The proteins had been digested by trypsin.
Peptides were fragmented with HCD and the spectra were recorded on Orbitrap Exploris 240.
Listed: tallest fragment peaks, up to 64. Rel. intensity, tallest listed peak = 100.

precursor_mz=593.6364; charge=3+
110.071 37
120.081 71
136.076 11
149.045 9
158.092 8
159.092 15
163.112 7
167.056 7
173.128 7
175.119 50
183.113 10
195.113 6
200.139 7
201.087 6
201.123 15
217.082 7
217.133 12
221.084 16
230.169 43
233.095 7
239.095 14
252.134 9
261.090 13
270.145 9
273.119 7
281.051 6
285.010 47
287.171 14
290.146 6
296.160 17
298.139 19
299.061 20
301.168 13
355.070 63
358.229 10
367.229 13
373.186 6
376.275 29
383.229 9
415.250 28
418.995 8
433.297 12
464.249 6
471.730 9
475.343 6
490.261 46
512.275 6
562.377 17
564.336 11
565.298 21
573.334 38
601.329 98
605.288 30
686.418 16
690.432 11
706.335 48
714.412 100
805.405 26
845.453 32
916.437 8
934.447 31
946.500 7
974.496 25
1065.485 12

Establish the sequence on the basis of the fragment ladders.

Given a precursor m/z of 593.6364 and a charge of 3+, the neutral mass equals 1777.887 Da.

y ladder, read from the C-terminal end, beginning with water plus a proton (19.018):
y1 175.119: +156.101 = R
y2 290.146: +115.027 = D
y4 490.261: +200.115 = possibly L/I + S, or T + V (order not shown)
y5 605.288: +115.027 = D
y6 706.335: +101.047 = T
y7 805.405: +99.070 = V
y8 934.447: +129.042 = E
y9 1065.485: +131.038 = M
Final y -> MH+: 713.41 = a stretch that the mass alone does not identify

The b ions, taken from the N-terminus, build up from a proton (1.007):
b1 358.229: +357.222 = Q with the terminal +229.16
b2 415.250: +57.021 = G
b3 601.329: +186.079 = W
b4 714.412: +113.083 = L/I
b5 845.453: +131.041 = M
b6 974.496: +129.043 = E

That gives (+229.16)-QGWLMEVTD(200.115 Da)DR; these steps do not settle the rest. L = Leu or Ile.

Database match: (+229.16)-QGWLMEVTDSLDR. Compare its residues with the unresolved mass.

SL weighs 200.116, for the gap of 200.115.
The whole peptide comes to 1777.887 Da, against 1777.887 measured.

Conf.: 99%
Marked peaks: 158.092: y1-NH3 | 159.092: imm W | 173.128: VT-CO internal | 175.119: y1 | 183.113: VT-H2O internal | 201.123: VT internal | 217.082: TD internal | 230.169: intact tag | 233.095: ME-CO internal | 261.090: ME internal | 273.119: y2-NH3 | 290.146: y2 | 358.229: b1 | 415.250: b2 | 490.261: y4 | 573.334: a3 | 601.329: b3 | 605.288: y5 | 686.418: a4 | 706.335: y6 | 714.412: b4 | 805.405: y7 | 845.453: b5 | 916.437: y8-H2O | 934.447: y8 | 946.500: a6 | 974.496: b6 | 1065.485: y9